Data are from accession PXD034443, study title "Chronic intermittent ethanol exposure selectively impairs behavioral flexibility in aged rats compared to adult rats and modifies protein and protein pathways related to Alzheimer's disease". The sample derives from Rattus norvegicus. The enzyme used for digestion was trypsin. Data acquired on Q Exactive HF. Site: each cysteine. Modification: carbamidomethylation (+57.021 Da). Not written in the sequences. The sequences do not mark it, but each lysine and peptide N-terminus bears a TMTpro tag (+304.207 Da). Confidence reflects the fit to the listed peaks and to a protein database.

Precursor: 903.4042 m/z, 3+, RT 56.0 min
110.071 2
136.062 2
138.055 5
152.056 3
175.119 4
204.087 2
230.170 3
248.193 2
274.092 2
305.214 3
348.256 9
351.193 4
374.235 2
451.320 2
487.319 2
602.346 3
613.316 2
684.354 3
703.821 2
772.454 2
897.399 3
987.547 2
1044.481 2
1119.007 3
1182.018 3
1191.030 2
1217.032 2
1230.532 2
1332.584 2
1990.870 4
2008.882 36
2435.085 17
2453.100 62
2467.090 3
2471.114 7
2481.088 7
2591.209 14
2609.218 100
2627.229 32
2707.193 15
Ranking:
* S[Phospho]LDGLSGACGGGGSSSSGEAGAGGGRR (prob. 90%)
Modifications: phosphorylation on S1 | Bond coverage: 5 of 26 | Protein: BLOC-1-related complex subunit 6 (Borcs6, Q66H43) | Measured neutral mass: 2707.191 Da | Stretches of unproven order: L2-D3, G4-G10, G11-E19, A20-R26
Fragment matches:
110.071 2 unassigned
136.062 2 unassigned
138.055 5 unassigned
152.056 3 unassigned
175.119 4 y1
204.087 2 unassigned
230.170 3 unassigned
248.193 2 unassigned
274.092 2 unassigned
305.214 3 cleaved tag
348.256 9 unassigned
351.193 4 y8(2+)
374.235 2 unassigned
451.320 2 unassigned
487.319 2 b2-98
602.346 3 b3-98
613.316 2 y7-17
684.354 3 y8-17
703.821 2 y17(2+)
772.454 2 b5-98
897.399 3 prec-18(3+)
987.547 2 b8-98
1044.481 2 y12-17
1119.007 3 y26(2+)
1182.018 3 unassigned
1191.030 2 unassigned
1217.032 2 unassigned
1230.532 2 unassigned
1332.584 2 y16-17
1990.870 4 y24-18
2008.882 36 y24
2435.085 17 unassigned
2453.100 62 unassigned
2467.090 3 unassigned
2471.114 7 unassigned
2481.088 7 unassigned
2591.209 14 unassigned
2609.218 100 unassigned
2627.229 32 unassigned
2707.193 15 unassigned